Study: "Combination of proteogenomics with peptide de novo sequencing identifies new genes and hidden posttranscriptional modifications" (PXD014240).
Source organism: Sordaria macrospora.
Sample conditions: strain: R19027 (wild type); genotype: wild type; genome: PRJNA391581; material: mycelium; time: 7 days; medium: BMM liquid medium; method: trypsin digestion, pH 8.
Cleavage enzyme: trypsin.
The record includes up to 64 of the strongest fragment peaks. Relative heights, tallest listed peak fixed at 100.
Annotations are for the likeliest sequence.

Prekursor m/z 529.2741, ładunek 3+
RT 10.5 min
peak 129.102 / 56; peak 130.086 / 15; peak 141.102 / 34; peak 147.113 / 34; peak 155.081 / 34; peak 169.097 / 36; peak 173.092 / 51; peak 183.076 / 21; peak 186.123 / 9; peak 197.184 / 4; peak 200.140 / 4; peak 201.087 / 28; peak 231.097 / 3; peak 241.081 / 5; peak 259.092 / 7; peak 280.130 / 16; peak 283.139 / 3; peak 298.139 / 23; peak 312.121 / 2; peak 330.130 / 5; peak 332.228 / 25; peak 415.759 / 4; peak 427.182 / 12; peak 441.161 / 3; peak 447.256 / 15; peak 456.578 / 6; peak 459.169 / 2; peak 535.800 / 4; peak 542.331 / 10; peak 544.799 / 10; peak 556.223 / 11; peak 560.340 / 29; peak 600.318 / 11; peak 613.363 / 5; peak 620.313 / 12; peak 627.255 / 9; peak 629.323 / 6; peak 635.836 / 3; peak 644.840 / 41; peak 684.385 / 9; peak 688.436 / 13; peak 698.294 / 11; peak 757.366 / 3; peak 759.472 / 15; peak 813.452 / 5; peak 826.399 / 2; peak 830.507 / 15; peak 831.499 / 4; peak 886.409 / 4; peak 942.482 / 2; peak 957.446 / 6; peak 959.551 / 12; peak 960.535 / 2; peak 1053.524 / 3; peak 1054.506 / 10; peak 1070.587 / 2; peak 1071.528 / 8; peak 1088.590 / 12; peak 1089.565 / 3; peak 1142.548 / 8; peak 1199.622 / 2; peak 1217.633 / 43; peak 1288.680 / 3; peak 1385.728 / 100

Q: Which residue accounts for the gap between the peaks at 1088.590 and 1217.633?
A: The separation is 129.043, consistent with glutamate (E) at residue mass 129.043.

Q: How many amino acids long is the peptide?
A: Number of residues: 15.

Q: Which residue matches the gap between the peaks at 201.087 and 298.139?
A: The separation is 97.052, consistent with proline (P) at residue mass 97.053.

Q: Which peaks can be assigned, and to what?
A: [(1385.728, "y13"), (129.102, "y1-H2O"), (173.092, "a2"), (1217.633, "y11"), (644.840, "y12++"), (169.097, "int(AP)"), (147.113, "y1"), (141.102, "int(AP-CO)"), (560.340, "y5"), (201.087, "b2"), (332.228, "y3"), (298.139, "b3"), (183.076, "b2-H2O"), (280.130, "b3-H2O"), (447.256, "y4"), (830.507, "y8"), (130.086, "y1-NH3"), (759.472, "y7"), (688.436, "y6"), (427.182, "int(PAEE)"), (959.551, "y9"), (1088.590, "y10"), (600.318, "y11-H2O++"), (556.223, "int(PAEEE)"), (544.799, "y10++"), (542.331, "y5-H2O"), (627.255, "b6"), (186.123, "int(GK)"), (259.092, "int(EE)"), (330.130, "int(AEE)"), (241.081, "int(EE-H2O)"), (535.800, "y10-H2O++"), (415.759, "y8++"), (200.140, "int(AK)"), (231.097, "int(EE-CO)"), (1288.680, "y12"), (635.836, "y12-H2O++"), (1199.622, "y11-H2O"), (1070.587, "y10-H2O"), (312.121, "int(AEE-H2O)"), (459.169, "int(AEEE)")]

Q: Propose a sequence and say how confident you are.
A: EAPAEEEAAKIDGKK
Probability correct: 0.99

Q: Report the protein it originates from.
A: Uncharacterized protein (SMACR_03978, A0A8S9A0S3), residues 1124 to 1138.